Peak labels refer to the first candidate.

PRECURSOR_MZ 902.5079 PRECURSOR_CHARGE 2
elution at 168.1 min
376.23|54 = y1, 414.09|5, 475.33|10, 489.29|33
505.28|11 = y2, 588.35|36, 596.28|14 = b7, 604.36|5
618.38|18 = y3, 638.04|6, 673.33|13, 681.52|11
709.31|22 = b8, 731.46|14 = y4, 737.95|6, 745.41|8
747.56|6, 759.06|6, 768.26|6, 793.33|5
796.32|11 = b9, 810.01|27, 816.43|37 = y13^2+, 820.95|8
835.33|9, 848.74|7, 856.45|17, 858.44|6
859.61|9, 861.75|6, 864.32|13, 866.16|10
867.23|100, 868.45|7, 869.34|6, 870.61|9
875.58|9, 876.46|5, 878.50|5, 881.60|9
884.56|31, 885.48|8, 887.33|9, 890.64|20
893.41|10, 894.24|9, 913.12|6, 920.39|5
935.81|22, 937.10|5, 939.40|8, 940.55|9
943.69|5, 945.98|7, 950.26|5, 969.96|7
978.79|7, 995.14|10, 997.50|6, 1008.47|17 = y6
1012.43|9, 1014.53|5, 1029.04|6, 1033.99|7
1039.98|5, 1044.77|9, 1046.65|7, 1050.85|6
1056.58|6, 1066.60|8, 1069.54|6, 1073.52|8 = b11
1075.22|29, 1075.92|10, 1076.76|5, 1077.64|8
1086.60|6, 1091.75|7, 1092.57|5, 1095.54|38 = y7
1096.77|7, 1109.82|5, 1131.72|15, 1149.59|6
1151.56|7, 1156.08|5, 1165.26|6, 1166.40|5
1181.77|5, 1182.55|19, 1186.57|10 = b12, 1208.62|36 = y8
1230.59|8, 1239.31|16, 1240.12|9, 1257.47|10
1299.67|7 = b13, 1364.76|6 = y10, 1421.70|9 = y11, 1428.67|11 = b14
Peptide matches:
#1 GDPLGGVISNYLLEK[TMT6plex] [0.99]
Molecular formula: C79[13C]4H135N18[15N]O25 | Calculated monoisotopic mass: 1802.9981 Da | Precursor neutral mass: 1803.001 Da | Residues whose order the peaks leave open: G1-D2, P3-L4, G6-V7, N10-Y11

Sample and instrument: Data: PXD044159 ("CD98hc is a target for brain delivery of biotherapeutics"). Source species: Homo sapiens. Cleavage enzyme: trypsin. Instrument: Orbitrap Fusion (fragmentation by CID). Fragments were measured at unit resolution, so match them within 0.5 m/z.